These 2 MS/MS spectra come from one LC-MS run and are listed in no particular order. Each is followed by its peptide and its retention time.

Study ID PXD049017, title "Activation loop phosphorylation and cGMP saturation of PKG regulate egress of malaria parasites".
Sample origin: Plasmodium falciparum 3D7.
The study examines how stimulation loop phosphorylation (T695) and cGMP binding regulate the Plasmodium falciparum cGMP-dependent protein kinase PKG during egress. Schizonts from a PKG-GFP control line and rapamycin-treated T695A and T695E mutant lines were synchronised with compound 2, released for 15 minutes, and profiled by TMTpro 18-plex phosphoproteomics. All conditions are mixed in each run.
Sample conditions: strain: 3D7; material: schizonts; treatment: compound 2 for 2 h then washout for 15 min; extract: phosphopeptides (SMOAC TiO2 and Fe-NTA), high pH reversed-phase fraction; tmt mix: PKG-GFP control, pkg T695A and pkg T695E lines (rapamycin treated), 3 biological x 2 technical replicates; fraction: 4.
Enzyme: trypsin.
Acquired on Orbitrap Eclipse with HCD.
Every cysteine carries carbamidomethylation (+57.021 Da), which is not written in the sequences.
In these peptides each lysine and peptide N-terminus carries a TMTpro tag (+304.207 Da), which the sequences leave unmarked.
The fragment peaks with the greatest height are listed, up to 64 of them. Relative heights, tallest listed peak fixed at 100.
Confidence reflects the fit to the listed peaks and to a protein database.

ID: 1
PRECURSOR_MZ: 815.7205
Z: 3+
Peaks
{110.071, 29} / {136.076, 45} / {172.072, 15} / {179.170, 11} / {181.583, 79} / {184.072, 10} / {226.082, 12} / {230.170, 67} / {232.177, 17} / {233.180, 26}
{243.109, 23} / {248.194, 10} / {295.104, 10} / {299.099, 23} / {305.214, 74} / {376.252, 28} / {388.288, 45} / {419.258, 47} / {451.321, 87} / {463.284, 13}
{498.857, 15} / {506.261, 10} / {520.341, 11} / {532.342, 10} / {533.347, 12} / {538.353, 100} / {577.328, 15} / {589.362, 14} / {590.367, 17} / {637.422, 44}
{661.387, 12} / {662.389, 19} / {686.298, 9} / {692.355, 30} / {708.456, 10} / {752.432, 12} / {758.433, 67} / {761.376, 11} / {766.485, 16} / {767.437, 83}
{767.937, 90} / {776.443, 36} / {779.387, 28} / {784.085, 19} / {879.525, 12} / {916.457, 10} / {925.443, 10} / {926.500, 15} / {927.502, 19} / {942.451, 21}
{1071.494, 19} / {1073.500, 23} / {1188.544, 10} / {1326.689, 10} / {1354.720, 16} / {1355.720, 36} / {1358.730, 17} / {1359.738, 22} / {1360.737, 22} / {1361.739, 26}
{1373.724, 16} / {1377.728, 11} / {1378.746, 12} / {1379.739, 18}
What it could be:
1. ASNDSYENS[+79.9663]DVNGAVSK: very high
Labelled peaks: 451.321 = y1 | 538.353 = y2 | 637.422 = y3 | 708.456 = y4 | 879.525 = y6 | 376.252 = b1 | 463.284 = b2 | 577.328 = b3 | 692.355 = b4 | 779.387 = b5 | 942.451 = b6 | 1071.494 = b7 | 520.341 = y2-18 | 761.376 = b5-18 | 243.109 = internal NGA | 136.076 = Imm-Y | 305.214 = whole tag
Elution time: 59.2 minutes

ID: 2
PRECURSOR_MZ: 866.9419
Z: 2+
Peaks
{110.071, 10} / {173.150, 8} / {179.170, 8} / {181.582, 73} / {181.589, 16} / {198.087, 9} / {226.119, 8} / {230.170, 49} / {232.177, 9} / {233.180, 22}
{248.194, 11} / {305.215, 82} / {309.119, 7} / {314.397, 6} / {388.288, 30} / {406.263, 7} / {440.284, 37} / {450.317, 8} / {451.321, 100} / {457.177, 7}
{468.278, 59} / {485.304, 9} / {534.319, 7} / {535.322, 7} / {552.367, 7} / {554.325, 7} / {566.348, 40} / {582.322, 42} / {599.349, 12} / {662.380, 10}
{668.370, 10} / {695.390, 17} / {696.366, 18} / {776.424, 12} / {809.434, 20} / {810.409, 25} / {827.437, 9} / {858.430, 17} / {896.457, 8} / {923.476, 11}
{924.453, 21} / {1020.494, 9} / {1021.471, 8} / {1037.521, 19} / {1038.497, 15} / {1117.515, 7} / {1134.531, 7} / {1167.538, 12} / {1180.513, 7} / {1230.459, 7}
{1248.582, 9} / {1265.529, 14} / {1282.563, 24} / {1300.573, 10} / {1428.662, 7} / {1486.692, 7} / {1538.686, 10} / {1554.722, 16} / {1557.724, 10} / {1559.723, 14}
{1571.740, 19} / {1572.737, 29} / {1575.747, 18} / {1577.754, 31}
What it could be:
1. YNNNNNEDK: very high
Labelled peaks: 451.321 = y1 | 566.348 = y2 | 695.390 = y3 | 809.434 = y4 | 923.476 = y5 | 1037.521 = y6 | 468.278 = b1 | 582.322 = b2 | 696.366 = b3 | 810.409 = b4 | 924.453 = b5 | 1038.497 = b6 | 1167.538 = b7 | 1282.563 = b8 | 1134.531 = y7-17 | 1248.582 = y8-17 | 1021.471 = b6-17 | 1265.529 = b8-17 | 440.284 = a1 | 554.325 = a2 | 668.370 = a3 | 896.457 = a5 | 858.430 = p-17^2 | 457.177 = internal NNNN | 305.215 = whole tag
Elution time: 29.5 minutes